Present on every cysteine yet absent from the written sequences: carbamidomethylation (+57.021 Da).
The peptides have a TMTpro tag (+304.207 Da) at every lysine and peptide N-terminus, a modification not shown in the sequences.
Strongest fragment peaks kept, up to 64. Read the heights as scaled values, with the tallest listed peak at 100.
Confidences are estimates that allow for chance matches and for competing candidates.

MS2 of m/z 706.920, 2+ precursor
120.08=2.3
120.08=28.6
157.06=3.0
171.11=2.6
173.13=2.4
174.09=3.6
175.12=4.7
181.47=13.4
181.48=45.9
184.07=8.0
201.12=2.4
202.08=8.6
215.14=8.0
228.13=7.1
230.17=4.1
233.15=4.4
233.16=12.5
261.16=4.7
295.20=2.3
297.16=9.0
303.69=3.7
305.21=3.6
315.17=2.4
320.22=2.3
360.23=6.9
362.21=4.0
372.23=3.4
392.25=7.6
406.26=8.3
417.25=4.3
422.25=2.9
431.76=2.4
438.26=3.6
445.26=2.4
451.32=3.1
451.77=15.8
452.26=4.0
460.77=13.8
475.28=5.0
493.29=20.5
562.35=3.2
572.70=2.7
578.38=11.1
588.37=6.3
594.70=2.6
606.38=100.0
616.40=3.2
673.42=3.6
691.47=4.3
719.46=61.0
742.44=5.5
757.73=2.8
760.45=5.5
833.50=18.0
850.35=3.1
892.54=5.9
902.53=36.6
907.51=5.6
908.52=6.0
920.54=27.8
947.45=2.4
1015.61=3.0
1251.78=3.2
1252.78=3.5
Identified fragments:
- 120.08: F immonium
- 173.13: int SL-CO
- 174.09: int NS-CO
- 184.07: int NS-H2O
- 201.12: int SL
- 202.08: int NS
- 215.14: y2-H2O
- 228.13: int IN
- 233.15: y2
- 233.16: int LF-CO
- 261.16: int LF
- 297.16: int INS-H2O
- 305.21: cleaved tag
- 315.17: int INS
- 362.21: y3-H2O
- 392.25: b1
- 475.28: b2-H2O
- 493.29: b2
- 578.38: a3
- 588.37: b3-H2O
- 606.38: b3
- 691.47: a4
- 719.46: b4
- 833.50: b5
- 892.54: a6
- 902.53: b6-H2O
- 920.54: b6
- 1015.61: b7-H2O
Match: STLINSLFLT
Match probability: 99%
Close rivals: -
PTMs: only the fixed ones | Molecular formula: C59[13C]7H110N12[15N]2O19 | Calculated mass: 1411.8247 Da | Intensity explained: 67% | Cleavages seen: 7 of 9 | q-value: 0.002 | Neutral mass: 1411.825 Da | Peptide ends: one end was not made by the enzyme | Order taken from the database: L7-F8, L9-T10

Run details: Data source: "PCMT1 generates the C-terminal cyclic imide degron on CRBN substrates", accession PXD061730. The study covers Homo sapiens and Mus musculus. Conditions of this sample: run type: fraction series; material: hippocampus; tmt channels: wild type and Crbn knockout mice (4 each); fraction: 7. Peptides were generated by digestion with trypsin. Mass spectrometer Orbitrap Eclipse, fragmentation HCD.